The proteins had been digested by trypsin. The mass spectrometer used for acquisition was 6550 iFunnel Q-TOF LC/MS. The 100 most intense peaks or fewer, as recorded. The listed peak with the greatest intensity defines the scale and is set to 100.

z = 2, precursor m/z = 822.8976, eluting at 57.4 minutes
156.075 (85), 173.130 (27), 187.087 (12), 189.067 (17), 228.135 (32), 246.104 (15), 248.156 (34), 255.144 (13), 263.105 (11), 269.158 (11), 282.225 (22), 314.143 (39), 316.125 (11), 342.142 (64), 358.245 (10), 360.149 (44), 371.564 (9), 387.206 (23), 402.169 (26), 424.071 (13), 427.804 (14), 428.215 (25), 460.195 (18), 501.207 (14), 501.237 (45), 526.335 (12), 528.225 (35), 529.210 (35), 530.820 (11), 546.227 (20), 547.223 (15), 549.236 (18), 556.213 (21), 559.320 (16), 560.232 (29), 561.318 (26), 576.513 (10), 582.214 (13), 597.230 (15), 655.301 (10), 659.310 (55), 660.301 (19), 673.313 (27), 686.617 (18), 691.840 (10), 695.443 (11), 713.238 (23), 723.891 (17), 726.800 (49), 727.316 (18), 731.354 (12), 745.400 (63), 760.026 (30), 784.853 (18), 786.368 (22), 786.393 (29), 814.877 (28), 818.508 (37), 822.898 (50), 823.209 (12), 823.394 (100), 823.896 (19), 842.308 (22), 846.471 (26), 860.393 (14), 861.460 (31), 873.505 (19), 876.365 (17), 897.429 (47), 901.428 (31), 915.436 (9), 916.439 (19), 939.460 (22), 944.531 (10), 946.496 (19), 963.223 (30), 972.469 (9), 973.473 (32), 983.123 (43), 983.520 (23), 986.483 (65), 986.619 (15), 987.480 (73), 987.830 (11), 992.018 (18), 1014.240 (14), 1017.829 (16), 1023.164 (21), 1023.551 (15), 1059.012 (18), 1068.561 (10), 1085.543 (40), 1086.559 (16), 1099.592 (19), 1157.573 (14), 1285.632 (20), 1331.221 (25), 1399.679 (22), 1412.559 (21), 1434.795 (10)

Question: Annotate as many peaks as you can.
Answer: {"156.075": "y1", "560.232": "y4", "673.313": "y5", "786.393": "y6", "915.436": "y7", "986.483": "y8", "1285.632": "y10", "1399.679": "y11", "246.104": "b3", "360.149": "b4", "546.227": "b5", "659.310": "b6", "972.469": "b9", "1085.543": "b10", "897.429": "y7-H2O", "691.840": "y11-NH3++", "342.142": "b4-H2O", "528.225": "b5-H2O", "529.210": "b5-NH3", "387.206": "int. ILC[+57.0215]", "987.480": "y8 iso1"}

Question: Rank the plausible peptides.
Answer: SGTNWLAEILC[+57.0215]LMH, almost certain, 98%

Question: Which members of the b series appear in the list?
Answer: b3, b4, b5, b6, b9 and b10.